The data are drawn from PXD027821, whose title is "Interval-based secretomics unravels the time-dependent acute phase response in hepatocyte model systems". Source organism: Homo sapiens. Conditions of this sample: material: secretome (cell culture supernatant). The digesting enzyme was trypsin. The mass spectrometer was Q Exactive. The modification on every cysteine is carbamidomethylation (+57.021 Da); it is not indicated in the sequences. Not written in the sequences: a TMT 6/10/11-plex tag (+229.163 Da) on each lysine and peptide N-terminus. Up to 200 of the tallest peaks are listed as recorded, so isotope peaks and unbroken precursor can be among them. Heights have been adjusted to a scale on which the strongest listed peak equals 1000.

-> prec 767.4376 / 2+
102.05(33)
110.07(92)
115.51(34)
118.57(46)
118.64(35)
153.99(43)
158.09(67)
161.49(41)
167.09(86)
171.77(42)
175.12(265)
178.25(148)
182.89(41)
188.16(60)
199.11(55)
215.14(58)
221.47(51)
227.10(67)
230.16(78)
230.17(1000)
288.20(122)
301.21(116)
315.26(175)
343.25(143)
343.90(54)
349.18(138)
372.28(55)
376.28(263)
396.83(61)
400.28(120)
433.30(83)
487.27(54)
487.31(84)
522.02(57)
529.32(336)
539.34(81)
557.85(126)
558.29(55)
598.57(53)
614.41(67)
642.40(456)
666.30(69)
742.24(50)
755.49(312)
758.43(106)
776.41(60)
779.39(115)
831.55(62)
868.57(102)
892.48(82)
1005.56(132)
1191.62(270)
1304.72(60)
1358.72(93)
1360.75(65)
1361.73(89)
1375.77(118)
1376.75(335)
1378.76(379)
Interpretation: LGELILTSESSR - 99%
PTMs: only the fixed ones
Elemental formula: C63[13C]4H117N16[15N]O23
Theoretical neutral mass: 1532.8613 Da
Explained intensity: 54%
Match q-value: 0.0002
Protein's organism: Homo sapiens
Observed mass: 1532.861 Da
Order not fixed by the main ion series: T7-E9
Identified fragments: 102.05 = imm(E), 158.09 = y1-17, 175.12 = y1, 230.17 = tag ion, 315.26 = a1, 343.25 = b1, 349.18 = y3, 372.28 = a2, 400.28 = b2, 529.32 = b3, 614.41 = a4, 642.40 = b4, 666.30 = y6, 755.49 = b5, 758.43 = prec-18^2, 779.39 = y7, 868.57 = b6, 892.48 = y8, 1005.56 = y9, 1191.62 = y11